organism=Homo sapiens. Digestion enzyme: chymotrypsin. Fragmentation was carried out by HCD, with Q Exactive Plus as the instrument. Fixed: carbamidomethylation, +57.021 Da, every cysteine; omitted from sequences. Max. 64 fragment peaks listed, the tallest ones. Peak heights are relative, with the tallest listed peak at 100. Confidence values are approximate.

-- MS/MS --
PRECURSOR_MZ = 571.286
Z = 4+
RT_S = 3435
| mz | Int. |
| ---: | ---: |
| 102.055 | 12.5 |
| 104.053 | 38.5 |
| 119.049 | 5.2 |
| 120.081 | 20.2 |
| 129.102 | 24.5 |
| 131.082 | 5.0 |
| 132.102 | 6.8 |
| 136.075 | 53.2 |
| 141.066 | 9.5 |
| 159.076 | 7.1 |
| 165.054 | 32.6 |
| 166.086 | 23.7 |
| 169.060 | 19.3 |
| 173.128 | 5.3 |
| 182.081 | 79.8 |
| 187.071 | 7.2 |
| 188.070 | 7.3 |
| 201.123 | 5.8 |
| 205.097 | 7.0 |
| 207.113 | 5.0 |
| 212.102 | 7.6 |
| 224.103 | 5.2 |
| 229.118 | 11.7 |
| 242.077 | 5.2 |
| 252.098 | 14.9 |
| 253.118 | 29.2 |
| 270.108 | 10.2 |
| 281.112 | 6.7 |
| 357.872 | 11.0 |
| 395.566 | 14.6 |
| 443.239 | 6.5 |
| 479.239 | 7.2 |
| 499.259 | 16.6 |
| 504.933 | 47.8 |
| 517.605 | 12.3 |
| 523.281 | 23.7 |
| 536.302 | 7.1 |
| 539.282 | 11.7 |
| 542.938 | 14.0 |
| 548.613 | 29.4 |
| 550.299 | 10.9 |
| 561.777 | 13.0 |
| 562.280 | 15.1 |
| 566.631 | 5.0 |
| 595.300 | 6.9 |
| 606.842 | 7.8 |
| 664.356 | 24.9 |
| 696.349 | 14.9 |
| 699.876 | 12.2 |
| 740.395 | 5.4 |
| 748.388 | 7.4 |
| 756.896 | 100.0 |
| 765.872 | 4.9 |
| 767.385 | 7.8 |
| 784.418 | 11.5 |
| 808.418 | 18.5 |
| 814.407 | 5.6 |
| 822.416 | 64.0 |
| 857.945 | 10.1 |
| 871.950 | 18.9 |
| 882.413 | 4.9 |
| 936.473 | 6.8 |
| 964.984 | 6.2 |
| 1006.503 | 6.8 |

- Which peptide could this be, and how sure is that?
  * DRTRTGKGQVIDANMVEGTAY (prob. 0.99)

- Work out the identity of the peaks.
  b14++ 756.90
y1+ 182.08
b15++ 822.42
imm. Y 136.08
b14+++ 504.93
imm. M 104.05
b15+++ 548.61
y2+ 253.12
b12++ 664.36
b16++ 871.95
imm. E 102.06
b13++ 699.88
int ID 229.12
b10++ 550.30
int TG-H2O 141.07
b11++ 606.84
b14-NH3++ 748.39
int DA 187.07
int TG 159.08
b17++ 936.47
b19-H2O++ 1006.50
b12+++ 443.24
b18++ 964.98
int ID-CO 201.12
int TG-CO 131.08

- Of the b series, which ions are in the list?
  b10, b11, b12, b13, b14, b15, b16, b17 and b18.

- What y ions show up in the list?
  y1 and y2.

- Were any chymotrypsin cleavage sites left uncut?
  Missed cleavages: none.